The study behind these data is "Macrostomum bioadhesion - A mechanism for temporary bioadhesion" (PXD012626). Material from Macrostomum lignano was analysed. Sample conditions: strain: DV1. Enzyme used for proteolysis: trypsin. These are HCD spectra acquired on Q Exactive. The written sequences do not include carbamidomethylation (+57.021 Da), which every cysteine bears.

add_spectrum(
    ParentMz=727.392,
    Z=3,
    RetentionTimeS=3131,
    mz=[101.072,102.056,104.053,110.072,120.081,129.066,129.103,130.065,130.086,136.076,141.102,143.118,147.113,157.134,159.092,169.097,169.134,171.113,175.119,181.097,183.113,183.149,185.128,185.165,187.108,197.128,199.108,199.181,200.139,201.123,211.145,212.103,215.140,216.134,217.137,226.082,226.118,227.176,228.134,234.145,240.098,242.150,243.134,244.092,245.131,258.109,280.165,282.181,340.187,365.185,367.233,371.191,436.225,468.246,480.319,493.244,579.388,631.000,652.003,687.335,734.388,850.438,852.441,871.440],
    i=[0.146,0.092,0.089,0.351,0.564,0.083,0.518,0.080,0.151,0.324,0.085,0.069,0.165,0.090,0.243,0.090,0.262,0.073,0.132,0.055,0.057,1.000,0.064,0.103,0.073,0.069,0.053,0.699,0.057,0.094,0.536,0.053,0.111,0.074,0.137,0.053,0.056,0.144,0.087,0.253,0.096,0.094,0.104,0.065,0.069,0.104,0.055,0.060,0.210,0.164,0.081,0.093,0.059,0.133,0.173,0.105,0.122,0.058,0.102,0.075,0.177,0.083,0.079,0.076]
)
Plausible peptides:
#1 LIPLEQLNQM(ox)LHGAIQMSK (90%)
Modified residues: oxidation on M10
Calculated monoisotopic mass: 2179.1493 Da
Explained intensity: 40%
Backbone bonds with an ion: 8 of 18
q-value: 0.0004
Precursor neutral mass: 2179.154 Da
Residues the ladder does not order: P3-L7, N8-L11, G13-I15
Fragment annotation: 147.11 [y(1)], 234.15 [y(2)], 365.19 [y(3)], 493.24 [y(4)], 734.39 [y(7)], 871.44 [y(8)], 436.23 [y(8)++], 687.34 [y(12)++], 652.00 [y(17)+++], 227.18 [b(2)], 129.10 [y(1)-H2O], 130.09 [y(1)-NH3], 216.13 [y(2)-H2O], 199.18 [a(2)], 242.15 [internal-GAI], 340.19 [internal-PLE], 371.19 [internal-LEQ], 468.25 [internal-PLEQ], 101.07 [immonium Q], 102.06 [immonium E], 104.05 [immonium M], 110.07 [immonium H]